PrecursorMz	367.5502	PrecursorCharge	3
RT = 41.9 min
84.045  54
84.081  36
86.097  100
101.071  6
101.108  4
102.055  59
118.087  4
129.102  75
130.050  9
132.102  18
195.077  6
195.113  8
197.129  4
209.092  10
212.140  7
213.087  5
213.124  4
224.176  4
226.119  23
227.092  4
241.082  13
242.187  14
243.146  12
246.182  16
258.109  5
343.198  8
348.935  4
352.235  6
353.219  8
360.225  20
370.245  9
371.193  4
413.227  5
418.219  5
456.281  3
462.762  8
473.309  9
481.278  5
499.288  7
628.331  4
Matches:
  KLQEELNKV (high, 99%)
PTMs: none
Precursor error: +4.6 ppm
Explained intensity: 63%
Bond coverage: 7 of 8
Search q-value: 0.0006
Protein: Hyaluronan mediated motility receptor (HMMR, O75330)
Location: 671-679
Protein's organism: Homo sapiens
Residues whose order the peaks leave open: K1-L2
Ion assignments:
m/z 84.05: imm E-H2O
m/z 84.08: imm K-NH3
m/z 86.10: imm L/I
m/z 101.07: imm Q
m/z 101.11: a1
m/z 102.06: imm E
m/z 118.09: y1
m/z 224.18: b2-H2O
m/z 242.19: b2
m/z 246.18: y2
m/z 343.20: y3-NH3
m/z 352.24: b3-H2O
m/z 353.22: b3-NH3
m/z 360.23: y3
m/z 370.25: b3
m/z 371.19: int LQE
m/z 456.28: y4-NH3
m/z 473.31: y4
m/z 481.28: b4-H2O
m/z 499.29: b4
m/z 628.33: b5

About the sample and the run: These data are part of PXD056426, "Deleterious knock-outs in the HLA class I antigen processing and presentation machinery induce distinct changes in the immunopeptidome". The sample was taken from Homo sapiens. Sample details: strain: HAP1; material: cultured cells; extract: HLA class I immunopeptides (W6/32 immunoprecipitation). Which protease was used? None; the peptides were measured undigested. Acquisition: HCD on Q Exactive HF.